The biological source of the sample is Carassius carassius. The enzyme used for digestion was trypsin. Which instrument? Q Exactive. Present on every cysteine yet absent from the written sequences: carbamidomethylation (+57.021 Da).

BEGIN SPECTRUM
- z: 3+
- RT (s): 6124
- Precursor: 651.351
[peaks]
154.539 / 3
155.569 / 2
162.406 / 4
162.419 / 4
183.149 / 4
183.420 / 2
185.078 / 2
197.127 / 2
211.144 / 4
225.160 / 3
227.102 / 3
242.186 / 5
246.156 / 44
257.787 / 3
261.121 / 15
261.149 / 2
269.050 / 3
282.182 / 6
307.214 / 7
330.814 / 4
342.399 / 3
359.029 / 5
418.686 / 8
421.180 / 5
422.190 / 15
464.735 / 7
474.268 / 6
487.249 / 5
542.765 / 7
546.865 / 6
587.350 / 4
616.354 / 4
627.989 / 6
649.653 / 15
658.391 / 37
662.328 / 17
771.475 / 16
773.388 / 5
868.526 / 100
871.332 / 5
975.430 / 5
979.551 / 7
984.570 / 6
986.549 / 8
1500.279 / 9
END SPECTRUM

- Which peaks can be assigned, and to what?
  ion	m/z
internal-PL-CO	183.149
internal-PL	211.144
b2-NH3	225.160
b2	242.186
y2	246.156
internal-PLA	282.182
internal-PGHE	421.180
b7 2+	422.190
y4	474.268
b9 2+	542.765
y5	587.350
b6-H3PO4	616.354
y6	658.391
internal-PGHELQ	662.328
y7	771.475
y8	868.526
y9-NH3	979.551
b9-H3PO4	986.549

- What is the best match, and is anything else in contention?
  * KLT[+79.9663]PGHELQPLALIDAR [99%]